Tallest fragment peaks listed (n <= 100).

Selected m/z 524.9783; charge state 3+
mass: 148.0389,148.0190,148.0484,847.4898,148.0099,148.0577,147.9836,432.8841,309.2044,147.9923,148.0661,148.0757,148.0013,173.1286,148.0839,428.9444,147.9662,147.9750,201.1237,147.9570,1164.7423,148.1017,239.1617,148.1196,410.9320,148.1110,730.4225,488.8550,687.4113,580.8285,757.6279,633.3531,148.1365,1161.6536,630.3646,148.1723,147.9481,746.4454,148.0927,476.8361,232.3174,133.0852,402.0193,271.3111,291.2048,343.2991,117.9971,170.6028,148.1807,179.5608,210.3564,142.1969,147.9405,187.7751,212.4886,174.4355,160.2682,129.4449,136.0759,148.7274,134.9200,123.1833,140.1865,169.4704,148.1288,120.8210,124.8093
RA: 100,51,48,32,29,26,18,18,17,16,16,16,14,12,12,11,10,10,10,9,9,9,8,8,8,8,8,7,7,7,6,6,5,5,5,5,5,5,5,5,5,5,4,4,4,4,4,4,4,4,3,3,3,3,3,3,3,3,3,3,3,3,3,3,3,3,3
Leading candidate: ISIVEALTLLNNHK(+8)
How sure: 0.80
Lower-ranked matches: another sequence or form (prob. 0.20)
Fragment matches: a2 173.1286 | b2 201.1237 | y10^2 580.8285 | y11^2 630.3646 | y5 633.3531 | y13^2 730.4225 | y6 746.4454 | y7 847.4898

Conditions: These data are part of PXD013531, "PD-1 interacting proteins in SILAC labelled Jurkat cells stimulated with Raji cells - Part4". The sample under study is from Homo sapiens. The protein sample was treated with trypsin for digestion. The peptides were measured on Orbitrap Fusion Lumos. Processing: isotope clusters collapsed and converted to charge 1; other peaks left as measured.